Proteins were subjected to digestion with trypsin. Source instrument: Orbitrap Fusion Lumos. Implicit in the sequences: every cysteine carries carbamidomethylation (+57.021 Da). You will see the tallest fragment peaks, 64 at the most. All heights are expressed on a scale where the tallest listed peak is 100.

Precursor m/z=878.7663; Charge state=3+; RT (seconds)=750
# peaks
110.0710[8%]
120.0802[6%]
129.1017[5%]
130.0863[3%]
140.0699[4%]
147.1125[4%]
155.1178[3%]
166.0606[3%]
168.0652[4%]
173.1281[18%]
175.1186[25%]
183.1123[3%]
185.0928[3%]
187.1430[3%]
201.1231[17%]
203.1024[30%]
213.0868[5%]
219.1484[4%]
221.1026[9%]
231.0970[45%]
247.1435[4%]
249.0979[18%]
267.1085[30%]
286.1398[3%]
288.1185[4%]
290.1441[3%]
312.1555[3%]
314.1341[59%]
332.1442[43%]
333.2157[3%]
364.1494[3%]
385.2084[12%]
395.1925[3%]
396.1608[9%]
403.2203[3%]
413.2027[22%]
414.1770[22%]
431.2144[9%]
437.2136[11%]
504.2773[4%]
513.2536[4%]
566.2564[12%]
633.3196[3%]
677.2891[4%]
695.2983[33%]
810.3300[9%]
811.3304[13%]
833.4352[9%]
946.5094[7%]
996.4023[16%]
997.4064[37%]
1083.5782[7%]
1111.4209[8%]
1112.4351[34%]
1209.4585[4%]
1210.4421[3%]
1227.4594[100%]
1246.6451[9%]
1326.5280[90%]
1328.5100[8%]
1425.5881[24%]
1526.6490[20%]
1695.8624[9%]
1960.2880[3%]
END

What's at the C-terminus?
Lysine, i.e. K.

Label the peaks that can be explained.
y1 at 147.1125 | y3 at 333.2157 | y5 at 504.2773 | y6 at 633.3196 | y8 at 833.4352 | y10 at 1083.5782 | y11 at 1246.6451 | b2 at 267.1085 | b3 at 414.1770 | y1-18 at 129.1017 | y1-17 at 130.0863 | b2-18 at 249.0979 | H immonium at 110.0710 | F immonium at 120.0802

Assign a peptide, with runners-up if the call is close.
EHFVFTDIDGQVYHLTVEGNSVK
Reliability: very strong, 99%
Likely also present: TETVVDDWDEEFDR, 2+, precursor 878.37. Ions: y1 at 175.1186 | b2 at 231.0970 | y2 at 290.1441 | b3 at 332.1442 | b4 at 431.2144 | y3 at 437.2136 | y4 at 566.2564 | y5 at 695.2983 | y6 at 810.3300 | y7 at 996.4023